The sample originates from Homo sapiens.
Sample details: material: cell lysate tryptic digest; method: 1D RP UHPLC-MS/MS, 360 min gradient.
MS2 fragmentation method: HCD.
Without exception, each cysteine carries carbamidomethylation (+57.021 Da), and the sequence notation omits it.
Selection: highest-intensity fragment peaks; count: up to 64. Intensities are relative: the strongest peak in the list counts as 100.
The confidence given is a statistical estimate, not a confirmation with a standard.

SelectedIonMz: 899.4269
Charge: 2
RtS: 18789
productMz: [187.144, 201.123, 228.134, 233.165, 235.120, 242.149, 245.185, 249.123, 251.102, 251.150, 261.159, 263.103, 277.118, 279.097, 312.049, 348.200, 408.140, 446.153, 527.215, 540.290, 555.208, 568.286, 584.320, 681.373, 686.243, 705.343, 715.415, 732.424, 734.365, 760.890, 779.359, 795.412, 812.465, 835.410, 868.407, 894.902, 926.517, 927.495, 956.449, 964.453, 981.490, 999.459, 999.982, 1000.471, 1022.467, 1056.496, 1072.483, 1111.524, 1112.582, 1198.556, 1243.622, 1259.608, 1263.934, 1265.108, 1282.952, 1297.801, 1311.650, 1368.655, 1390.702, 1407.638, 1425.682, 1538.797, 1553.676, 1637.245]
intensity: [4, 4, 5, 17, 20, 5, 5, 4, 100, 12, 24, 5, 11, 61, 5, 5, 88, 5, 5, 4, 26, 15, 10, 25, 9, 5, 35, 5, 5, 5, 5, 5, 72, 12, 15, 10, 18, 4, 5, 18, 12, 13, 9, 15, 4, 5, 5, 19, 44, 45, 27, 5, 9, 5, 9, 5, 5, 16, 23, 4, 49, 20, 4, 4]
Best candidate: DYEFMWNPHLGYIL (confident, 99%)
Mods: none
Precursor mass error: +8.9 ppm
Cleavages seen: 8 of 13
Organism: Homo sapiens
Observed mass: 1796.839 Da
Annotation: {"int PH": 235.120, "y(2)": 245.185, "int EF-CO": 249.123, "a(2)": 251.102, "int HL": 251.150, "int EF": 277.118, "b(2)": 279.097, "int PHL": 348.200, "b(3)": 408.140, "a(4)": 527.215, "b(4)": 555.208, "int PHLGY": 568.286, "int PHLGYI": 681.373, "b(5)": 686.243, "y(6)": 715.415, "y(7)": 812.465, "y(8)": 926.517, "y(9)": 1112.582, "y(10)": 1243.622, "y(11)": 1390.702, "b(12)": 1553.676}